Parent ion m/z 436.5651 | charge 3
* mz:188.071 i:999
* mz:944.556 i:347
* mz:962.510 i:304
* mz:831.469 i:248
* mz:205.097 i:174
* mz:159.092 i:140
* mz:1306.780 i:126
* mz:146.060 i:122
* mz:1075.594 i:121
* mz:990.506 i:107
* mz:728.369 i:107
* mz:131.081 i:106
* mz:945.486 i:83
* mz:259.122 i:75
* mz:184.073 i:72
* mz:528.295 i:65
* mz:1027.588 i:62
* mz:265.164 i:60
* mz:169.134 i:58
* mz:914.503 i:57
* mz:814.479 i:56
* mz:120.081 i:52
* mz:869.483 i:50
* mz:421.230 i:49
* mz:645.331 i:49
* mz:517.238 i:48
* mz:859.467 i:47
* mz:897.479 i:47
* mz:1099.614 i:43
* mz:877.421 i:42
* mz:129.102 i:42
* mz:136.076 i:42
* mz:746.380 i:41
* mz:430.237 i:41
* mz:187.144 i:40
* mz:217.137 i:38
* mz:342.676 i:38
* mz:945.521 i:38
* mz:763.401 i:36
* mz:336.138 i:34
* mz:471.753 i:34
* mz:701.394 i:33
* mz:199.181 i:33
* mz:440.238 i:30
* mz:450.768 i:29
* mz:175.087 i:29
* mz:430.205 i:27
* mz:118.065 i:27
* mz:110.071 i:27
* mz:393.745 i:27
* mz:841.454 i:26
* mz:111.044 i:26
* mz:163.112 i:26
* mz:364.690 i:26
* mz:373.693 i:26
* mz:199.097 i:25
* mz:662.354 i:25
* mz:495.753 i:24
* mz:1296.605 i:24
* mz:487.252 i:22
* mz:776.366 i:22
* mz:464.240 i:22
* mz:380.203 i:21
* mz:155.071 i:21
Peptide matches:
1. SASRDKTIIMW, probability 99%
Modified residues: none | Elemental formula: C57H94N16O17S | Calculated monoisotopic mass: 1306.6704 Da | Share of listed intensity explained: 26% | Source protein: Small ribosomal subunit protein RACK1 (RACK1, P63244) | Residues: 33-43 | Protein's organism: Homo sapiens | Order not shown by the fragments: S1-D5
Fragment annotation: y1 +W = 205.097 | y2 +M = 336.138 | b5 = 517.238 | b5 2+ = 259.122 | b6 +K = 645.331 | b7 +T = 746.380 | b7 2+ = 373.693 | b8 +I = 859.467 | b8 2+ = 430.237 | b7-H2O = 728.369 | b7-H2O 2+ = 364.690 | b8-H2O = 841.454 | b8-H2O 2+ = 421.230 | a2 = 131.081 | a8 = 831.469 | internal ASRD = 430.205 | imm W = 159.092

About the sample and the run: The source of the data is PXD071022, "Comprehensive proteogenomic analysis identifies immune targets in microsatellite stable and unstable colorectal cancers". The sample derives from Homo sapiens. Conditions of this sample: material: primary tumor tissue (colon); clinical group: colorectal adenocarcinoma; extract: HLA class I peptides (W6/32 immunoprecipitation). No protease was added before measurement. Acquisition was done on Orbitrap Ascend.